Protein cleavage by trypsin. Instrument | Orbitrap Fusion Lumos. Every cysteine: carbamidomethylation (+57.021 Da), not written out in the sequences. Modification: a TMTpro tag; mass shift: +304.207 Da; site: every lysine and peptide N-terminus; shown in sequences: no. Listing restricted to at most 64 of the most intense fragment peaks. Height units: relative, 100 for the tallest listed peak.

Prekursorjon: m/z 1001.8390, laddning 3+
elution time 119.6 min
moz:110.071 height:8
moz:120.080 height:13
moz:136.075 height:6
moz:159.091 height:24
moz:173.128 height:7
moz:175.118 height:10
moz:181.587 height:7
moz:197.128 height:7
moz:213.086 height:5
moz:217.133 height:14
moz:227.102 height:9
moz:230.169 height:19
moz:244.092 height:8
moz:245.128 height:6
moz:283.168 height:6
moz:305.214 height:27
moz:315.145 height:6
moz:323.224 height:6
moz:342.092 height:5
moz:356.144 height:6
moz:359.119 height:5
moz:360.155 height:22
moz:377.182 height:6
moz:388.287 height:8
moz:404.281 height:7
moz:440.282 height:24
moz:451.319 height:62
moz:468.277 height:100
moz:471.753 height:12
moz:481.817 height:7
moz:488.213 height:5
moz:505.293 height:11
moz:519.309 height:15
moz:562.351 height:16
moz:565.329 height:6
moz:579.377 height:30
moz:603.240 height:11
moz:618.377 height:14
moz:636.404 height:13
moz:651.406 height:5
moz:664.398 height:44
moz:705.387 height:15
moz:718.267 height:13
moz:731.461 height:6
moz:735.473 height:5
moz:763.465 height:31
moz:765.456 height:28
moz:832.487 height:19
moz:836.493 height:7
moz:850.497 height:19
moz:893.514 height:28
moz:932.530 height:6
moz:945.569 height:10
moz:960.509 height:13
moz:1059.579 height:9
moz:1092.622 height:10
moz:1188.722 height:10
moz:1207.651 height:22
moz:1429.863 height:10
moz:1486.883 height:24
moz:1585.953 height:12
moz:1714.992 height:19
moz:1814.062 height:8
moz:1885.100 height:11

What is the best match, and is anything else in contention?
#1 YPVVSIEDPFDQDDWGAWQK (secure, 99%)

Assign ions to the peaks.
| m/z | ion |
|---|---|
| 120.080 | F immonium |
| 136.075 | Y immonium |
| 159.091 | W immonium |
| 197.128 | int. PV |
| 213.086 | int. DP |
| 217.133 | int. PF-CO |
| 244.092 | int. DQ |
| 245.128 | int. PF |
| 305.214 | whole tag |
| 315.145 | int. WQ |
| 359.119 | int. DQD |
| 360.155 | int. DPF |
| 440.282 | a1 |
| 451.319 | y1 |
| 468.277 | b1 |
| 488.213 | int. PFDQ |
| 562.351 | y2-NH3 |
| 565.329 | b2 |
| 579.377 | y2 |
| 603.240 | int. PFDQD |
| 636.404 | a3 |
| 664.398 | b3 |
| 718.267 | int. PFDQDD |
| 735.473 | a4 |
| 763.465 | b4 |
| 765.456 | y3 |
| 832.487 | b5-H2O |
| 836.493 | y4 |
| 850.497 | b5 |
| 893.514 | y5 |
| 945.569 | b6-H2O |
| 1092.622 | b7 |
| 1207.651 | b8 |